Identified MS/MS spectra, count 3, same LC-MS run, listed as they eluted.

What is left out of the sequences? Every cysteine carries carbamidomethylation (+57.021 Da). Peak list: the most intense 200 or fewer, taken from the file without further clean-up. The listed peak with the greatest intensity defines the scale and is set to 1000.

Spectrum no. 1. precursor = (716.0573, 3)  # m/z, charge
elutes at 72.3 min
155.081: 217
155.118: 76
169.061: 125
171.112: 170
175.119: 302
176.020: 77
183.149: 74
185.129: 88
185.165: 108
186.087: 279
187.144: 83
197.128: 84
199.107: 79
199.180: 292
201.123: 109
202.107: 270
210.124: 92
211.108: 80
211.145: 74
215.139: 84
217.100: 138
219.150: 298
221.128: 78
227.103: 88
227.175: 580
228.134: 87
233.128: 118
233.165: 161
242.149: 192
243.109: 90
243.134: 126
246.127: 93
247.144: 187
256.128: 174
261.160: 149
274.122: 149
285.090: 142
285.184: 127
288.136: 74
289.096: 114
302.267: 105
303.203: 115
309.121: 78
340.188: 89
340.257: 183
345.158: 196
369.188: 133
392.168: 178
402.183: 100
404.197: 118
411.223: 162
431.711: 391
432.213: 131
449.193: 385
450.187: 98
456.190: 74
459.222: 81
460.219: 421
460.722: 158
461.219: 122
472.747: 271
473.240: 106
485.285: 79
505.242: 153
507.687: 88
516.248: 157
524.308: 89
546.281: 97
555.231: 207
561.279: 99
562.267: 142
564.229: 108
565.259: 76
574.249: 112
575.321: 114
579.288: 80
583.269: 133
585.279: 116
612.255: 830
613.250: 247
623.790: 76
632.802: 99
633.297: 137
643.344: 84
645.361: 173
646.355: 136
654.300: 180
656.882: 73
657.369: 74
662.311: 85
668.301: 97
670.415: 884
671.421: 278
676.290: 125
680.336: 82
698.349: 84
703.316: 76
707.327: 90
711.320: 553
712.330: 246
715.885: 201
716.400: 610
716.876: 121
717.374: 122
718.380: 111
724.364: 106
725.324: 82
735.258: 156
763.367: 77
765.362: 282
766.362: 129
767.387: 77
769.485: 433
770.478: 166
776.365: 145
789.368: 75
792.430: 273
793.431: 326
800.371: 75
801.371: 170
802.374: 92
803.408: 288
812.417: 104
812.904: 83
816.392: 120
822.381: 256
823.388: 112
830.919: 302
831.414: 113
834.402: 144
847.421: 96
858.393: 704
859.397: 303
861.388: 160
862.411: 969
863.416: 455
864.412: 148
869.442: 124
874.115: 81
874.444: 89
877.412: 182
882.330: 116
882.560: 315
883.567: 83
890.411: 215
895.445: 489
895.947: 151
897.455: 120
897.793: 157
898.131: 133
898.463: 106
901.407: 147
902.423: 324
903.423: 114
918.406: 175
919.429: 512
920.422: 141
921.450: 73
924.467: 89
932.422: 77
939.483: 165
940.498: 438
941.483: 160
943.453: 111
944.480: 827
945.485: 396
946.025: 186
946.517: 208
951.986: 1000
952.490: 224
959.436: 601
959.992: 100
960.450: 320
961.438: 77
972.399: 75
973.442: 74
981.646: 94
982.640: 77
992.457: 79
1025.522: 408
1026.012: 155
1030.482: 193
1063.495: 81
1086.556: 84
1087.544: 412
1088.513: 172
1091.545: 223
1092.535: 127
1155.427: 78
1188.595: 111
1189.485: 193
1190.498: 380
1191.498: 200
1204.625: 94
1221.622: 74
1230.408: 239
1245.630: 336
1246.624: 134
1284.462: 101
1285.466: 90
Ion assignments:
155.081	b2
228.134	a3
256.128	b3
583.269	b12^2
623.790	b13-H2O^2
632.802	b13^2
656.882	y12^2
670.415	y6
671.421	y6 iso1
680.336	b14-H2O^2
703.316	b8-H2O
769.485	y7
816.392	b9-H2O
834.402	b9
882.560	y8
883.567	y8 iso1
946.025	y18^2
981.646	y9
Candidate peptides:
1. GPTPGSHSLPSM[+15.9949]VLVPLEALK: 0.90

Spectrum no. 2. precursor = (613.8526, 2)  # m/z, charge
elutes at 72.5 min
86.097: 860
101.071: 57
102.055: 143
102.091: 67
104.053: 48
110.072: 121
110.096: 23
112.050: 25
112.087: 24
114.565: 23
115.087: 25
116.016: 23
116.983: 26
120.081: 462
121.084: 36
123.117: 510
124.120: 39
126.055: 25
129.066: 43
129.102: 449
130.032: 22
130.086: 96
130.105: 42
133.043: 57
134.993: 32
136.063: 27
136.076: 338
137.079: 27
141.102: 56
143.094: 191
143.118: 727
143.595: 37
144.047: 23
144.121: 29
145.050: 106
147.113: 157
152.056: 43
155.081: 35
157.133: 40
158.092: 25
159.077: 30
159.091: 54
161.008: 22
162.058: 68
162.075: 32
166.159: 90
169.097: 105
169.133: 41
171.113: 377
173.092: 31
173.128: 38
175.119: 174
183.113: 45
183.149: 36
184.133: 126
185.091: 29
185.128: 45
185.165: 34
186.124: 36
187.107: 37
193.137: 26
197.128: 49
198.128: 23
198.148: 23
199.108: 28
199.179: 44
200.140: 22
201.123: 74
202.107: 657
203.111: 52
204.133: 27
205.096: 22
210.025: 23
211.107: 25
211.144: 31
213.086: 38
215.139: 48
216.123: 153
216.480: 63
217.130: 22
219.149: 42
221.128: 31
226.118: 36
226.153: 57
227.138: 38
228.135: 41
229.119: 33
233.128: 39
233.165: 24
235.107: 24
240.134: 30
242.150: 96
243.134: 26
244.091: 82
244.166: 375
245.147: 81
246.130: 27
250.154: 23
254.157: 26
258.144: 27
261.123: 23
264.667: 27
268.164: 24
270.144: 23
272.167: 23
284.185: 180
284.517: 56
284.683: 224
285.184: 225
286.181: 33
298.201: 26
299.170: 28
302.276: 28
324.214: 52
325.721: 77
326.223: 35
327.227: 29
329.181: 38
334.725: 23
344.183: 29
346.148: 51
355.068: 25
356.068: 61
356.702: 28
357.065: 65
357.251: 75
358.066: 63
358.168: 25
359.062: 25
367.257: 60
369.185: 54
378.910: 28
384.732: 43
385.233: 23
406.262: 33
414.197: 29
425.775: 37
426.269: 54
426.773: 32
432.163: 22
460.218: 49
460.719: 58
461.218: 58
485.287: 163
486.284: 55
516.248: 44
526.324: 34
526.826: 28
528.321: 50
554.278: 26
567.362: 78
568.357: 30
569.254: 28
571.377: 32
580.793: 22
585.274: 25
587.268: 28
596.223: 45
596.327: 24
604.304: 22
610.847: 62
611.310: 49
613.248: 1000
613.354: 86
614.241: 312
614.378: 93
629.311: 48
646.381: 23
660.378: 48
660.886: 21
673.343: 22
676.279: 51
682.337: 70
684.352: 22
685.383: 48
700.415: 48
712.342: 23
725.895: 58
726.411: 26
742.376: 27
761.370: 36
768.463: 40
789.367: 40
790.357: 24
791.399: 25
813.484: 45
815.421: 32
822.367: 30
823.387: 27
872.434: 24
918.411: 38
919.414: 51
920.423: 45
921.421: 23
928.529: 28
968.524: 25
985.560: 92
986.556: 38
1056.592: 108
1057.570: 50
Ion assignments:
86.097	imm(L/I)
102.055	imm(E)
129.102	y1-H2O
130.086	y1-NH3
130.105	y1-H2O iso1
143.118	a2
144.121	a2 iso1
147.113	y1
171.113	b2
226.153	y2-H2O
227.138	y2-NH3
242.150	b3
244.091	internal-AGD
244.166	y2
299.170	b4
344.183	internal-IET
357.251	y3
414.197	b5
571.377	y5
928.529	y8
968.524	y9-NH3
985.560	y9
986.556	y9 iso1
1056.592	y10
Candidate peptides:
1. GIAGDIETIIPK: 0.99

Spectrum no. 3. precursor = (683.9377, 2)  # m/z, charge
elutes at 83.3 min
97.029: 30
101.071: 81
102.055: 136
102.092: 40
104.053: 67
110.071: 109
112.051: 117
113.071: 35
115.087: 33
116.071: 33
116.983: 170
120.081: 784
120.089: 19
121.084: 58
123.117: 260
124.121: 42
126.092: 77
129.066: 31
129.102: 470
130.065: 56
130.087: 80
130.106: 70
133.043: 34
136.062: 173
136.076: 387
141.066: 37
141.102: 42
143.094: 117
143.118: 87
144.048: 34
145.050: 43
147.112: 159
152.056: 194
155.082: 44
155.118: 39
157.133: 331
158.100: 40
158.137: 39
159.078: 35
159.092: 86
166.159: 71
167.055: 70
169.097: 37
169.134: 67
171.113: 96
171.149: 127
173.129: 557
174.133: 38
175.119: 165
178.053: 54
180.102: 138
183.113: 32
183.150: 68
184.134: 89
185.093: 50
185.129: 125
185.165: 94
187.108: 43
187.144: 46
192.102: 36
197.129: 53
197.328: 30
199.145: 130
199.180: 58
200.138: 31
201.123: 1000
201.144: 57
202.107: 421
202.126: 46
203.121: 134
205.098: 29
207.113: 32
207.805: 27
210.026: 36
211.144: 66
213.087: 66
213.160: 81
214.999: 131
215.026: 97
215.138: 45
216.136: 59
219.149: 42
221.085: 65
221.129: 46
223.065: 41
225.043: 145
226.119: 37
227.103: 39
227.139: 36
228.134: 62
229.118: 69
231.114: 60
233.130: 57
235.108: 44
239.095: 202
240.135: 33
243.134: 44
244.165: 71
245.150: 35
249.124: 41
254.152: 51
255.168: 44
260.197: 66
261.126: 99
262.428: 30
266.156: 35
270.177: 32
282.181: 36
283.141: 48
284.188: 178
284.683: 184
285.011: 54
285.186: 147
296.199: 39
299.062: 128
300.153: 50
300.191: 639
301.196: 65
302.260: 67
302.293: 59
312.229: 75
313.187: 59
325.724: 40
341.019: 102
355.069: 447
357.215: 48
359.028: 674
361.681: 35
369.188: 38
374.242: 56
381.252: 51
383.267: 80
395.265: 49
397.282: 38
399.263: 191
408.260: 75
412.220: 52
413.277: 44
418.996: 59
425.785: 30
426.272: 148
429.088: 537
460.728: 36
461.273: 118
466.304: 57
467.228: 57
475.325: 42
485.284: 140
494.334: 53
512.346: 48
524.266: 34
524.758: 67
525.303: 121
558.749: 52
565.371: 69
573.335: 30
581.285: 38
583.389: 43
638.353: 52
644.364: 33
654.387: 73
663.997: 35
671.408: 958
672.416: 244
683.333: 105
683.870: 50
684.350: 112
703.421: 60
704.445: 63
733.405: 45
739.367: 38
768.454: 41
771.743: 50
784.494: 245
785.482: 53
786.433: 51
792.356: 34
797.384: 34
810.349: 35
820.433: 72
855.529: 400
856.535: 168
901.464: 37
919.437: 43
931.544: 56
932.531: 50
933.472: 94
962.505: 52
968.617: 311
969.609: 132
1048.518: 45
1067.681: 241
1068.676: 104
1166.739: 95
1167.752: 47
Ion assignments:
129.102	y1-H2O
130.087	y1-NH3
130.106	y1-H2O iso1
147.112	y1
173.129	a2
174.133	a2 iso1
183.113	b2-H2O
201.123	b2
202.126	b2 iso1
260.197	y2
282.181	b3-H2O
300.191	b3
301.196	b3 iso1
312.229	internal-VVL
357.215	y3-NH3
374.242	y3
381.252	b4-H2O
383.267	internal-VVLA
395.265	internal-LAIP
397.282	internal-VLAI
399.263	b4
412.220	internal-PLSN
461.273	y4
494.334	b5-H2O
512.346	b5
525.303	internal-PLSNL
565.371	b6-H2O
583.389	b6
654.387	y6-NH3
671.408	y6
672.416	y6 iso1
784.494	y7
855.529	y8
856.535	y8 iso1
968.617	y9
1067.681	y10
1068.676	y10 iso1
1166.739	y11
1167.752	y11 iso1
Candidate peptides:
1. TVVVLAIPLSNLK: 0.99

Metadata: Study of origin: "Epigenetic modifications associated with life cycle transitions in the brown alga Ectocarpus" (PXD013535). The sample derives from Ectocarpus siliculosus. Histones acid-extracted from isolated nuclei, TCA-precipitated, separated on 14% SDS-PAGE; bands excised and digested with trypsin/LysC (or chymotrypsin, ArgC, elastase); nanoLC-MS/MS on Q Exactive HF-X or TripleTOF 6600, Mascot search. Sample details: strain: Ec32; material: histones from isolated nuclei; extract: acid-extracted histones, SDS-PAGE gel band, protease digest. Protease: trypsin. Recorded with HCD fragmentation (instrument: Q Exactive HF-X).